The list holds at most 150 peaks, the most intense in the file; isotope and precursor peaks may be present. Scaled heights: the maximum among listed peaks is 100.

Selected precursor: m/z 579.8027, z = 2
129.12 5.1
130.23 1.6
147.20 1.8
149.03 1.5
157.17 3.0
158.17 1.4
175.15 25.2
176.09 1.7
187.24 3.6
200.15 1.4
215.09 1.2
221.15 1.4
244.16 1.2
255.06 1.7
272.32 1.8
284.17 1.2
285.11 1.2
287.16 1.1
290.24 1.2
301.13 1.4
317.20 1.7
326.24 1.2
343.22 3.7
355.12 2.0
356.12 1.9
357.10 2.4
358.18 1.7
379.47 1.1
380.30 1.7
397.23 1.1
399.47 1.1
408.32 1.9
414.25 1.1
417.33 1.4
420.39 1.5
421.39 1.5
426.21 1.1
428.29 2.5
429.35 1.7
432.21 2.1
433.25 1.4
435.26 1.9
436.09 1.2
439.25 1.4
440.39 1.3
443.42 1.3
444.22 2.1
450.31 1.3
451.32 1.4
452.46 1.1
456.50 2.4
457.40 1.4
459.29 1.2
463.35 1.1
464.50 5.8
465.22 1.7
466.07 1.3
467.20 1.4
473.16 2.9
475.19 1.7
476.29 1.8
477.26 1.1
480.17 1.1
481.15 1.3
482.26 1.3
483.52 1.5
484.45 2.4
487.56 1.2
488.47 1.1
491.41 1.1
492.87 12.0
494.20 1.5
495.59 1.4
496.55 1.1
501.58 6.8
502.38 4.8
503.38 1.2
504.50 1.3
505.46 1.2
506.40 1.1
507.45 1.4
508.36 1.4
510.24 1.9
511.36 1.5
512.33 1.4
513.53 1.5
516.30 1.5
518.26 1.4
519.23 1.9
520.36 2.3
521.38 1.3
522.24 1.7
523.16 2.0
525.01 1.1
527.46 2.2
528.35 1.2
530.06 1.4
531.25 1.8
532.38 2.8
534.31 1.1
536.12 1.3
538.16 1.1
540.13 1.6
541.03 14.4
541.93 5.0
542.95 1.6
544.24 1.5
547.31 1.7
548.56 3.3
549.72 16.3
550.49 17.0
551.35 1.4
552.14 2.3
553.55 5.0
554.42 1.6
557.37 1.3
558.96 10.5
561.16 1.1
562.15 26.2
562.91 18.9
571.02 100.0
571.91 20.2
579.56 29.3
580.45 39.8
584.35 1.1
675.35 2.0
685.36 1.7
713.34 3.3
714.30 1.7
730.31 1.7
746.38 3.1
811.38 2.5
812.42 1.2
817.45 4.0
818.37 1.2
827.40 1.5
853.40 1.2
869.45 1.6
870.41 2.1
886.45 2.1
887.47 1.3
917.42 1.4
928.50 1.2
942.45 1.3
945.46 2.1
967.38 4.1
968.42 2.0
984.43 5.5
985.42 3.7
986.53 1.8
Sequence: RGELAGERDR
Posterior probability: 99%
Could also be: none found
Formula: C45H79N19O17
Matched intensity: 28%
Bonds covered: 5 of 9
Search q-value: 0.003
From protein: Aminoglycoside 3'-phosphotransferase (strA, F2WK60)
Organism: Escherichia coli
Residues whose order the peaks leave open: R1-G2, L4-A5, G6-E7, R8-D9
Assignments: a1 129.12; y1-H2O 157.17; y1 175.15; b3 343.22; b9(2+) or y9-H2O(2+) 492.87; b5 527.46; prec-H2O(2+) 571.02; b7 713.34; b7 M+1 714.30; y8 945.46; b9-NH3 967.38; b9-NH3 M+1 968.42

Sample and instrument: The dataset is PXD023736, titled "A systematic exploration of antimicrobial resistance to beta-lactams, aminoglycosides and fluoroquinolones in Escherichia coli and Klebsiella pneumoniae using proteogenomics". Sample species: Escherichia coli. Recorded for this sample: material: cell pellet; medium: Mueller-Hinton II broth; time: overnight culture. Digested with trypsin. Setup: Orbitrap Fusion Lumos, HCD. Fragments were measured at unit resolution, so match them within 0.5 m/z.